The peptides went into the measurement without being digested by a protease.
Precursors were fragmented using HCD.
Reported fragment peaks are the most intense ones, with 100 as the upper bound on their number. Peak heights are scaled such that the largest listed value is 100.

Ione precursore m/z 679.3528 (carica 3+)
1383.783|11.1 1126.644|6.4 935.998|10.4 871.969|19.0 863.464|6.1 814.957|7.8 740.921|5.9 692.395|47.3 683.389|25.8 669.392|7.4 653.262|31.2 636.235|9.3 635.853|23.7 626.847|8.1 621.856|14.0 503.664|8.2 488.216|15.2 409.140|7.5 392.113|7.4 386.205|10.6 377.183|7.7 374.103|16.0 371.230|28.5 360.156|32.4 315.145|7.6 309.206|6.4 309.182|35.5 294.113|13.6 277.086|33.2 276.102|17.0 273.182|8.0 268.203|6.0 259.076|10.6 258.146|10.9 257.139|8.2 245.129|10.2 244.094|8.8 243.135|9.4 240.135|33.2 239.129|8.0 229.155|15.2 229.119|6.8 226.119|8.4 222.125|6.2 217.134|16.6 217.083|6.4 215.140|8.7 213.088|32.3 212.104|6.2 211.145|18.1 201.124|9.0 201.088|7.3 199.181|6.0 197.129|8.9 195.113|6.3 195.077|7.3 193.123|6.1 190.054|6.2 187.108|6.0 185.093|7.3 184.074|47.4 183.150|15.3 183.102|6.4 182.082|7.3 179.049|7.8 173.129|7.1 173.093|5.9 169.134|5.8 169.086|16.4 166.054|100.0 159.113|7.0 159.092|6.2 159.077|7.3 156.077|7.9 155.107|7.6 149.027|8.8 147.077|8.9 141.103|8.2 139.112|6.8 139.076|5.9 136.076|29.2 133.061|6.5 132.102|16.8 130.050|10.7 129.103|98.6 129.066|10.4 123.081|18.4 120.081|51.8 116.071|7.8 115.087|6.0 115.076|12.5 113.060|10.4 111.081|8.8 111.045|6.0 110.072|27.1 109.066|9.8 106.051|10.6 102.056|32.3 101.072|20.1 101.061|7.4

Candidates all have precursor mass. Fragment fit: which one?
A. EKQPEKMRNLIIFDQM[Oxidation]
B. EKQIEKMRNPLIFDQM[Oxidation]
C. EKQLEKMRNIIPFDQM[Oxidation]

EKQLEKMRNIIPFDQM[Oxidation] (C). Compare the matched b and y ions: 8 for A, 8 for B and 12 for C.

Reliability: confident, 98%
Peak labels: 166.054 [y1 +M[Oxidation]], 294.113 [y2 +Q], 409.140 [y3 +D], 653.262 [y5 +PF], 258.146 [b2 +EK], 386.205 [b3 +Q], 635.853 [b10^2+], 1383.783 [b11 +I], 692.395 [b11^2+], 740.921 [b12^2+ +P], 871.969 [b14^2+ +FD], 935.998 [b15^2+ +Q], 276.102 [y2-H2O], 277.086 [y2-NH3], 392.113 [y3-NH3], 636.235 [y5-NH3], 240.135 [b2-H2O], 185.093 [b3-NH3^2+], 626.847 [b10-H2O^2+], 683.389 [b11-H2O^2+], 863.464 [b14-NH3^2+], 102.056 [a1], 360.156 [internal PFD], 371.230 [internal LEK], 488.216 [internal PFDQ], 101.072 [immonium Q], 120.081 [immonium F]